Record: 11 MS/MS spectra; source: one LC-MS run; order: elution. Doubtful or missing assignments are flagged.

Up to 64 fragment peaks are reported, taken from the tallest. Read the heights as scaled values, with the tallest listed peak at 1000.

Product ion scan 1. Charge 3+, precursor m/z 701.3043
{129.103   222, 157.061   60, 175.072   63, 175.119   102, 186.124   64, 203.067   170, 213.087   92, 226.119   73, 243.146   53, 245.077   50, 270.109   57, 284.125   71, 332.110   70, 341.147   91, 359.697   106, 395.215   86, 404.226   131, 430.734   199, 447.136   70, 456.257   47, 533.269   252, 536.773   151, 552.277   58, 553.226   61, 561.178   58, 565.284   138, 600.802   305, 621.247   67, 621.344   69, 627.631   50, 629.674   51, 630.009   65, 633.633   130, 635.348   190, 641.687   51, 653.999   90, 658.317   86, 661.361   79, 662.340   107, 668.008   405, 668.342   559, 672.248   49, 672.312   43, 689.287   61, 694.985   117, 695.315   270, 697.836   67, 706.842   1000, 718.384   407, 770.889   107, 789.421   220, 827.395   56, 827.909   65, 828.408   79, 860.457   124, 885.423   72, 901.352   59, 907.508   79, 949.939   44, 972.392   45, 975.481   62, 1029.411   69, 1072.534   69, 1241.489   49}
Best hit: NRGEDQTC[Carbamidomethyl]DQAQENPSPR
Confidence: 0.60
Annotated peaks: 175.12 y1+, 827.40 y7+, 456.26 y4+
Looks chimeric with: SDEDNKPDAGPDAAGKESAAR (3+), giving 203.07 b2+, 332.11 b3+, 404.23 y4+, 447.14 b4+, 533.27 y5+, 561.18 b5+, 661.36 y6+, 718.38 y7+, 789.42 y8+, 860.46 y9+, 901.35 b8+, 972.39 b9+, 975.48 y10+, 1029.41 b10+, 1072.53 y11+, 1241.49 b12+

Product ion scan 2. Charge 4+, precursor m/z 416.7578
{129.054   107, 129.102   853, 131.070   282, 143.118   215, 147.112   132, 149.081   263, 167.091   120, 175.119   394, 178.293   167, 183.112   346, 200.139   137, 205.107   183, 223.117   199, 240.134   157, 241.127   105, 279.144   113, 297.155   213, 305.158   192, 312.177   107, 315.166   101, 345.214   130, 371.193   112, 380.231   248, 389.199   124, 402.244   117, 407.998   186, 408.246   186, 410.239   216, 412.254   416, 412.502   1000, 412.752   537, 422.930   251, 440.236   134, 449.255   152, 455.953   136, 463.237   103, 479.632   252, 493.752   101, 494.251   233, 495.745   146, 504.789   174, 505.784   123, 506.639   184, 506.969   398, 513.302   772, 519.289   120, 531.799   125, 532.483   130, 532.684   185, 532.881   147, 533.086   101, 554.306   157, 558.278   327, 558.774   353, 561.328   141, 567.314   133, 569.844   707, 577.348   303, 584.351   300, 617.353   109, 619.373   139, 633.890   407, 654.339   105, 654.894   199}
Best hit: KQVAVLKRPNQLNR
Confidence: 0.99
Mods: none; Chemical formula: C72H130N26O19; Precursor error: +0.9 ppm; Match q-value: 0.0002; Protein match: UAP56-interacting factor (Fyttd1, Q91Z49); Residues: 151-164; Residues the ladder does not order: K1-V3, R8-Q11, L12-N13
Annotated peaks: 412.50 precursor-NH3++++, 513.30 y8++, 569.84 y9++, 412.75 precursor-NH3++++ isotope, 412.25 precursor-H2O++++, 175.12 y1+, 380.23 y9+++, 410.24 b4-NH3+, 654.89 y11++, 504.79 y8-NH3++, 240.13 b2-NH3+, 449.26 y7++, 561.33 y9-NH3++, 619.37 y10++, 402.24 y3+

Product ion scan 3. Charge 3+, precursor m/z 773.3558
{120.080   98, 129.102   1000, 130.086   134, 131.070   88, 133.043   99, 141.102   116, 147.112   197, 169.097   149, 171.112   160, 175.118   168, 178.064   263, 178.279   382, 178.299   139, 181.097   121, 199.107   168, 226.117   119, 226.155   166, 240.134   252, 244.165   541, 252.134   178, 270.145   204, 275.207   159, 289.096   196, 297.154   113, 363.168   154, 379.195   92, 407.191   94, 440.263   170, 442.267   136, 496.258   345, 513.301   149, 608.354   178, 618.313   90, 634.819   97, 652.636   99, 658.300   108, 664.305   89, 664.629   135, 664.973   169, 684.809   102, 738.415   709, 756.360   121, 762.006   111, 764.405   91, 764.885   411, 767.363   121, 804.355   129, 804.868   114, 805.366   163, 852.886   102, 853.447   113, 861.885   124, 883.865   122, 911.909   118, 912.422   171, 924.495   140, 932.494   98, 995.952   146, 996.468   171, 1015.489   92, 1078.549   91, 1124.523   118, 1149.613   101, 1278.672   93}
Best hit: EPTPATNGC[Carbamidomethyl]TGDANGHPQAPTPK
Confidence: 0.90
Mods: carbamidomethylation on C9; Chemical formula: C95H148N30O36S; Precursor error: +2.7 ppm; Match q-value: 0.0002; Protein match: Inositol-3-phosphate synthase 1 (Isyna1, Q9JHU9); Residues: 531-553; Residues the ladder does not order: E1-T3, P4-A5, T6-N7, G8-N14, G15-H16, P17-Q18, P20-T21
Annotated peaks: 129.10 y1-H2O+, 738.42 y7+, 244.17 y2+, 270.15 int. TPA, 147.11 y1+, 252.13 int. TPA-H2O, 199.11 a2+, 226.16 y2-H2O+, 513.30 y5+, 995.95 y20++, 442.27 y4+, 130.09 y1-NH3+, 804.36 y16++, 911.91 y18++, 297.15 int. PQA, 133.04 Imm-C(cam), 932.49 y9+, 407.19 b4-H2O+, 664.31 y20+++

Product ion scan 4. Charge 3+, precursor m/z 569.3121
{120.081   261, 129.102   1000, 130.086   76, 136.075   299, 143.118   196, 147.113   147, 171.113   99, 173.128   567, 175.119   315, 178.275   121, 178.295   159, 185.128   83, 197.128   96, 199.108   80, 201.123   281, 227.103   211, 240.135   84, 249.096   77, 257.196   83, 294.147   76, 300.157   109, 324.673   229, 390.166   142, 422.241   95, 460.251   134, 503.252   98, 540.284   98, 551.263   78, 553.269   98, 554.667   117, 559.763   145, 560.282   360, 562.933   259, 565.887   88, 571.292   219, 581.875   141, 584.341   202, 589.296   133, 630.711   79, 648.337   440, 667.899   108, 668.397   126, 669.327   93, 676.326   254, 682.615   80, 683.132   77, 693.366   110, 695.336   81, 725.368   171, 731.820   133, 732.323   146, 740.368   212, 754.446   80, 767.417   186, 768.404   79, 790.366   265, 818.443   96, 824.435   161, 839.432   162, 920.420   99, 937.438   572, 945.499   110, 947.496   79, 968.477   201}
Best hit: KKPEYLEGLPEKM[Oxidation]K
Confidence: 0.99
Mods: oxidation on M13; Chemical formula: C77H128N18O23S; Precursor error: +1.4 ppm; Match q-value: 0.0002; Residues the ladder does not order: P3-L6, P10-E11
Annotated peaks: 129.10 b2++, 648.34 y5+, 136.08 Imm-Y, 324.67 y5++, 584.34 y5-CH4SO+, 725.37 y12++, 147.11 y1+, 390.17 int. PEY, 693.37 y12-CH4SO++, 945.50 b8+, 300.16 int. LEG, 503.25 int. PEYL, 818.44 y7+, 422.24 y3+, 257.20 b2+, 754.45 y7-CH4SO+, 947.50 y8+, 130.09 y1-NH3+, 294.15 y2+

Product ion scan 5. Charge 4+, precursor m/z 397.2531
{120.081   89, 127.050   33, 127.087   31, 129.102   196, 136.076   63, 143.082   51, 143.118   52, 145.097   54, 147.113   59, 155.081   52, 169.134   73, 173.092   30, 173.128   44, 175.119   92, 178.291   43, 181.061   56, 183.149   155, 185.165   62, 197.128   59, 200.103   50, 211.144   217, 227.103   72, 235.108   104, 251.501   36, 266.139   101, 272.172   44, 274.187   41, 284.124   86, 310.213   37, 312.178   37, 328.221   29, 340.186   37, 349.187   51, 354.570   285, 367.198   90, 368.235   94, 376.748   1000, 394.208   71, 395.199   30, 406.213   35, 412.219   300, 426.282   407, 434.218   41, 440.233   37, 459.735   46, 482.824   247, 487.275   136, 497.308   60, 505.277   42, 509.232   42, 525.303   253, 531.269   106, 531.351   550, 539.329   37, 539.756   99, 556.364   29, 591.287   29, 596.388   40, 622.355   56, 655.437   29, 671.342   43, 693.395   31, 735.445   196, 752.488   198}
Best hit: KGPELPLVPVKRPR
Confidence: 0.99
Mods: none; Chemical formula: C73H128N22O17; Precursor error: +0.3 ppm; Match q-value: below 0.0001; Protein match: U5 small nuclear ribonucleoprotein 40 kDa protein (Snrnp40, Q6PE01); Residues: 8-21; Residues the ladder does not order: K1-E4, K11-R12
Annotated peaks: 376.75 y6++, 531.35 y9++, 426.28 y7++, 412.22 b4+, 354.57 y9+++, 525.30 b5+, 482.82 y8++, 211.14 int. LP, 752.49 y6+, 735.45 b7+, 183.15 int. LP-CO, 368.24 y6-NH3++, 175.12 y1+, 284.12 int. GPE, 169.13 int. VP-CO, 227.10 int. PE, 394.21 b4-H2O+, 497.31 a5+, 197.13 int. VP, 622.36 b6+, 155.08 int. GP, 272.17 y2+, 310.21 int. PLV, 340.19 int. PEL, 251.50 y6+++, 127.09 int. GP-CO, 328.22 y5++, 556.36 y4+, 655.44 y5+

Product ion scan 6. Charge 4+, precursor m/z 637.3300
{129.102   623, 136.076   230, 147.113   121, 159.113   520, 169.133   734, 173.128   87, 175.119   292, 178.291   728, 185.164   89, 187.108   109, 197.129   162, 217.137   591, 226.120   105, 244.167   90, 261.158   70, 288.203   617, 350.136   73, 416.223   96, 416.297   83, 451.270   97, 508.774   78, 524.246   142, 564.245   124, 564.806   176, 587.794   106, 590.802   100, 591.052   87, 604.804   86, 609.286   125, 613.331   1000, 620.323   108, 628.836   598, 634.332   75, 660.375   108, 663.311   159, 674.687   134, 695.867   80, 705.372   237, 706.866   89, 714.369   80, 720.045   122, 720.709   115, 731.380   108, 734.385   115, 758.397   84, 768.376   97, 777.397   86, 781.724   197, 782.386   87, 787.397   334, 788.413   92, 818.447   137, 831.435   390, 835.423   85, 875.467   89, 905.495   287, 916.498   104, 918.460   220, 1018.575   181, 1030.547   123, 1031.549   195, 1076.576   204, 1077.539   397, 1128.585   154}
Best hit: IMPEEHAVLVSDPPLSPTSNREK
Confidence: 0.90
Mods: none; Chemical formula: C110H180N30O37S; Precursor error: +2.5 ppm; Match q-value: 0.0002; Protein match: Actin-like protein 7B (Actl7b, Q9QY83); Residues: 143-165; Residues the ladder does not order: I1-H6, A7-V10, S11-D12, T18-E22
Annotated peaks: 613.33 y11++, 129.10 y1-H2O+, 217.14 a2+, 831.44 y7+, 905.50 y17++, 918.46 y8+, 1031.55 y9+, 564.81 y10++, 663.31 int. PEEHAV, 1128.59 y10+, 564.25 int. PEEHA, 147.11 y1+, 734.39 y6+, 416.22 y7++, 714.37 y13++

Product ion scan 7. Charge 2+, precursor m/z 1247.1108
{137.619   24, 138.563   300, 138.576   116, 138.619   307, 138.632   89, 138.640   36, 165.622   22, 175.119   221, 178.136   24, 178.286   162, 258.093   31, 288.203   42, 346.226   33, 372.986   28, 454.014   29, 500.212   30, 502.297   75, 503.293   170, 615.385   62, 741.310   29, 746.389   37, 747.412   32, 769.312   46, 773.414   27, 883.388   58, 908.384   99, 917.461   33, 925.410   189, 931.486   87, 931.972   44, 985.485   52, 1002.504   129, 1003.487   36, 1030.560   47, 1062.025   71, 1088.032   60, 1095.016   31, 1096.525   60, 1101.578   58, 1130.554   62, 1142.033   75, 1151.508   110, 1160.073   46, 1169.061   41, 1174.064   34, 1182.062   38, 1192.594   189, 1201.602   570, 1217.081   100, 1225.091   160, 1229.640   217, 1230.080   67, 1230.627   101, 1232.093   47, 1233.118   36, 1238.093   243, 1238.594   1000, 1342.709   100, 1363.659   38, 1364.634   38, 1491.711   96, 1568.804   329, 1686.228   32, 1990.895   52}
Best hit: LPC[Carbamidomethyl]TC[Carbamidomethyl]HRPELVQPC[Carbamidomethyl]LEQSLR
Confidence: 0.99
Mods: carbamidomethylation on C3, carbamidomethylation on C5 and carbamidomethylation on C14; Chemical formula: C104H173N33O32S3; Precursor error: -0.6 ppm; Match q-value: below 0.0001; Protein match: Aldo-keto reductase family 1, member C-like (Akr1cl, Q3UXL1); Residues: 84-103; Residues the ladder does not order: L1-P2, T4-C5, P8-E9, P13-E16, Q17-S18
Annotated peaks: 1238.59 precursor-NH3++, 1568.80 y13+, 1238.09 precursor-H2O++, 175.12 y1+, 1229.64 y10+, 925.41 b7+, 503.29 y4+, 1002.50 y8+, 1151.51 b9+, 1342.71 y11+, 908.38 b7-NH3+, 1491.71 b12+, 931.49 y15++, 1142.03 y18++, 1062.03 y17++, 1130.55 y9+, 985.49 y8-NH3+, 769.31 b6+, 288.20 y2+, 1363.66 b11+, 1182.06 y19-NH3++, 741.31 a6+

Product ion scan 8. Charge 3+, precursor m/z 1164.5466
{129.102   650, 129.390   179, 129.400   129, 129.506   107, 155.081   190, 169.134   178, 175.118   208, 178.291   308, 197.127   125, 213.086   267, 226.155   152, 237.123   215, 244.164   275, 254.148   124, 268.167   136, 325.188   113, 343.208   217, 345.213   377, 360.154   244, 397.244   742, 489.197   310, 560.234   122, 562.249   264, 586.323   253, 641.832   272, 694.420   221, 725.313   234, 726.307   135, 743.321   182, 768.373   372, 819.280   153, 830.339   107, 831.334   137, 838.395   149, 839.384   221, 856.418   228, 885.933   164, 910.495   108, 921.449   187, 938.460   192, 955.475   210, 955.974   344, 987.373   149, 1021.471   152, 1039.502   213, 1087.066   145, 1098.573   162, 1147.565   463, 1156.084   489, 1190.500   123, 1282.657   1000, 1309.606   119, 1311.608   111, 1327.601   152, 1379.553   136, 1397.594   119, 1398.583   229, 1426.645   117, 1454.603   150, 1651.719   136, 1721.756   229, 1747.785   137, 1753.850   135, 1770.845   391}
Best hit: TYKPSTEDC[Carbamidomethyl]ESVGPVAPDFEPSTSTDHLVTPK
Confidence: 0.90
Mods: carbamidomethylation on C9; Chemical formula: C151H231N37O56S; Precursor error: +2.7 ppm; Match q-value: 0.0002; Protein match: Mediator of DNA damage checkpoint protein 1 (Mdc1, Q5PSV9); Residues: 1323-1354; Residues the ladder does not order: T1-V12, P14-V15, P17-E20, P21-S22, T23-S24, T25-D26, H27-V29, P31-K32
Annotated peaks: 1282.66 y12+, 129.10 y1-H2O+, 1770.85 y16+, 345.21 y3+, 489.20 int. PDFE, 244.16 y2+, 641.83 y12++, 360.15 int. PDF, 1721.76 b16+, 694.42 y6+, 237.12 a2+, 1039.50 y20-NH3++, 921.45 y17++, 885.93 y16++, 1098.57 y10+, 226.16 y2-H2O+, 1454.60 b13+, 254.15 int. VGP, 1397.59 b12+, 325.19 int. GPVA, 910.50 y8+

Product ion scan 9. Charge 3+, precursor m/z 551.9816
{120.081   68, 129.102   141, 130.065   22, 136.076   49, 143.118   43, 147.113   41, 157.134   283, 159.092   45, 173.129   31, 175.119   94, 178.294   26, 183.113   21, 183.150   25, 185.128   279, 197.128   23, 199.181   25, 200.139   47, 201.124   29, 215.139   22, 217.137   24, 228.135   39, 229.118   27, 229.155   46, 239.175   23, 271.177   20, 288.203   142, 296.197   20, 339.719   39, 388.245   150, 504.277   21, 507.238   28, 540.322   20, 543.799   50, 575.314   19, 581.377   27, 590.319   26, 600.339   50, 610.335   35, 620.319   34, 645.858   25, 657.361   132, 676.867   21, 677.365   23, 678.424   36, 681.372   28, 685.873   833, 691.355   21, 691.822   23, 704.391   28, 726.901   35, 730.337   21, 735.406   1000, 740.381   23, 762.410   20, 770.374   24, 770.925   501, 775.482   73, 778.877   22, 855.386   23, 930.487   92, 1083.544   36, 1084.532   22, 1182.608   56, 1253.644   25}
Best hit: LAVGNIRPESLSEIR
Confidence: 0.99
Mods: none; Chemical formula: C71H124N22O23; Precursor error: +1.2 ppm; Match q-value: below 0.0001; Protein match: Cytoplasmic dynein 2 heavy chain 1 (Dync2h1, Q45VK7); Residues: 2989-3003; Residues the ladder does not order: P8-E9, S10-L11, S12-E13
Annotated peaks: 735.41 y13++, 685.87 y12++, 770.93 y14++, 157.13 a2+, 185.13 b2+, 288.20 y2+, 657.36 y11++, 175.12 y1+, 930.49 y8+, 600.34 y10++, 543.80 y9++, 200.14 int. NI-CO, 228.14 int. NI, 726.90 y13-NH3++, 173.13 int. SL-CO, 201.12 int. SL, 704.39 y6+, 677.37 y12-NH3++, 676.87 y12-H2O++, 183.11 int. SL-H2O, 504.28 y4+, 271.18 y2-NH3+, 762.41 y14-NH3++

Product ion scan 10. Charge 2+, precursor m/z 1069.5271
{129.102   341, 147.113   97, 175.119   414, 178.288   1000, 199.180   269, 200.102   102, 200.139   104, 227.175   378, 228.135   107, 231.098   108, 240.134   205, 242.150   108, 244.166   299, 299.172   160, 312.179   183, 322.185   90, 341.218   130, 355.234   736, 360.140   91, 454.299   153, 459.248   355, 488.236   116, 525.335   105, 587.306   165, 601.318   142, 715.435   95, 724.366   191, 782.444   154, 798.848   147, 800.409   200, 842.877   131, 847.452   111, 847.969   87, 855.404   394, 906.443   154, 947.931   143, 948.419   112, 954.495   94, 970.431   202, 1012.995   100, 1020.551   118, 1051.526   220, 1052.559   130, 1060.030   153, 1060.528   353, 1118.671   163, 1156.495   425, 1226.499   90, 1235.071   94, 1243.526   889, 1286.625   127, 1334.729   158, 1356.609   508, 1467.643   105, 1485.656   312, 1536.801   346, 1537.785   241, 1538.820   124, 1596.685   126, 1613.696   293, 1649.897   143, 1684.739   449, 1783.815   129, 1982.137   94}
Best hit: ILQVAQELSGEDMHQFHR
Confidence: 0.99
Mods: none; Chemical formula: C92H144N28O29S; Precursor error: +1.0 ppm; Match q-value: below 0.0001; Protein match: Translin-associated protein X (Tsnax, Q9QZE7); Residues: 101-118; Residues the ladder does not order: G10-E11
Annotated peaks: 1243.53 y10+, 355.23 b3+, 1356.61 y11+, 1684.74 y14+, 1156.50 y9+, 175.12 y1+, 855.40 y6+, 227.18 b2+, 459.25 y3+, 1060.53 precursor-H2O++, 1485.66 y12+, 1613.70 y13+, 199.18 a2+, 970.43 y7+, 724.37 y5+, 312.18 y2+, 587.31 y4+, 299.17 int. QVA, 782.44 b7+, 454.30 b4+, 798.85 y13-NH3++, 947.93 y16-NH3++, 842.88 y14++, 341.22 int. LQV, 1783.82 y15+, 1596.69 y13-NH3+, 242.15 int. LQ, 228.14 int. QV, 1467.64 y12-H2O+, 525.34 b5+, 200.14 int. QV-CO, 200.10 int. AQ, 1013.00 y17++, 1226.50 y10-NH3+

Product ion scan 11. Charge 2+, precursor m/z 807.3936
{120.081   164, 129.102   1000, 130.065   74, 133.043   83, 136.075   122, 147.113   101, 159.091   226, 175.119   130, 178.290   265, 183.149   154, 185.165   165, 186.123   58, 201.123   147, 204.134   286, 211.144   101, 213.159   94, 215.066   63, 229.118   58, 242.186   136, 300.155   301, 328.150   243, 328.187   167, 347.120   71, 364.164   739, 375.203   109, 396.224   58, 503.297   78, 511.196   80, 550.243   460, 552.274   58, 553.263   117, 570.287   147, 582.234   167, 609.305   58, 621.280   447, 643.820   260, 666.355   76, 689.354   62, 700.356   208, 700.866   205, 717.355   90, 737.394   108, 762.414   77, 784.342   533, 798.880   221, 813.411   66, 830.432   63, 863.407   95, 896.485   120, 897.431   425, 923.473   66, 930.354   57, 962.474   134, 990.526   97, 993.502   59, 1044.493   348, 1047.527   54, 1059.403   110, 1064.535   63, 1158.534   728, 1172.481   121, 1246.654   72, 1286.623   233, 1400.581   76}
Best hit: [Acetyl]-GDIKNFLYAWC[Carbamidomethyl]GK
Confidence: 0.99
Mods: acetylation on the N-terminus and carbamidomethylation on C11; Chemical formula: C75H108N18O20S; Precursor error: +1.1 ppm; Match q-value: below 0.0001; Protein match: ATP-dependent RNA helicase A (Dhx9, O70133); Residues: 2-14; Residues the ladder does not order: G1-D2
Annotated peaks: 129.10 y1-H2O+, 364.16 y3+, 1158.53 y9+, 784.34 y6+, 550.24 y4+, 621.28 y5+, 897.43 y7+, 1044.49 y8+, 300.16 a3+, 204.13 y2+, 643.82 y10++, 328.15 b3+, 1286.62 y10+, 159.09 Imm-W, 798.88 precursor-NH3++, 700.36 y11++, 120.08 Imm-F, 201.12 int. DI-CO, 570.29 b5+, 242.19 int. IK, 136.08 Imm-Y, 553.26 b5-NH3+, 375.20 int. NFL, 147.11 y1+, 717.36 b6+, 133.04 Imm-C(cam), 503.30 int. IKNF, 813.41 b7-NH3+, 1064.54 b9+, 215.07 b2+, 830.43 b7+, 993.50 b8+, 552.27 b5-H2O+, 186.12 y2-H2O+, 229.12 int. DI
Looks chimeric with: VLDILEDYC[Carbamidomethyl]MWR (2+), giving 175.12 y1+, 213.16 b2+, 328.19 b3+, 930.35 y6+, 1059.40 y7+, 1172.48 y8+

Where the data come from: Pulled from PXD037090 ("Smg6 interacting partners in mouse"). The sample derives from Mus musculus. The study asks how the NMD endonuclease SMG6 acts in male germ cells and whether it links to the chromatoid body and the piRNA pathway. Testis lysates from adult mice were immunoprecipitated with anti-SMG6, anti-SMG7 or rabbit IgG control, and the bound proteins were identified by mass spectrometry. Sample conditions: material: chromatoid body from testis; genotype: Smg6 germ-cell conditional knockout (Ngn3-Cre); extract: DDX4 immunoprecipitation (chromatoid body isolation). The digestion used trypsin. The measurements used LTQ Orbitrap Elite as the mass spectrometer and HCD for fragmentation.